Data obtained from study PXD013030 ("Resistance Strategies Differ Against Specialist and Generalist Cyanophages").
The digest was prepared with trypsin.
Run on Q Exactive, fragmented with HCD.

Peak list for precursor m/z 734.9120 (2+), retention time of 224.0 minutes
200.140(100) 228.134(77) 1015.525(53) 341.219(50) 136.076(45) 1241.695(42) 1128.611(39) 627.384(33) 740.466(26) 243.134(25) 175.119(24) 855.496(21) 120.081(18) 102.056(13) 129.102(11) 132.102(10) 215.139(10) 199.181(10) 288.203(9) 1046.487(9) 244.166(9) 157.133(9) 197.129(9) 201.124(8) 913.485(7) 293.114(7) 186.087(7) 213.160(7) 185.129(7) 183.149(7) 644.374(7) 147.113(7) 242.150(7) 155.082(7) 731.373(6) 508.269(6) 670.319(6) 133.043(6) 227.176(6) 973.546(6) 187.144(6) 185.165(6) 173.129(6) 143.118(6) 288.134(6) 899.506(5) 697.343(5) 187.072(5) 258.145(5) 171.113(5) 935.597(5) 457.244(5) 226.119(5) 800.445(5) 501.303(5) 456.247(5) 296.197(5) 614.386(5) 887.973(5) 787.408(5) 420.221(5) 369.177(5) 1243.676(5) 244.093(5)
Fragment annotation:
mz,ion
175.119,y1
288.203,y2
627.384,y5
740.466,y6
855.496,y7
1015.525,y8
508.269,y8^2
1128.611,y9
1241.695,y10
228.134,b2
341.219,b3
200.140,a2
199.181,IL-CO internal
215.139,EI-CO internal
227.176,IL internal
243.134,EI internal
102.056,Imm-E
133.043,Imm-C(cam)
Rank 1: (cam)-GILLC(cam)DLPEILR
Certainty: 70%
Precursor neutral mass: 1467.809 Da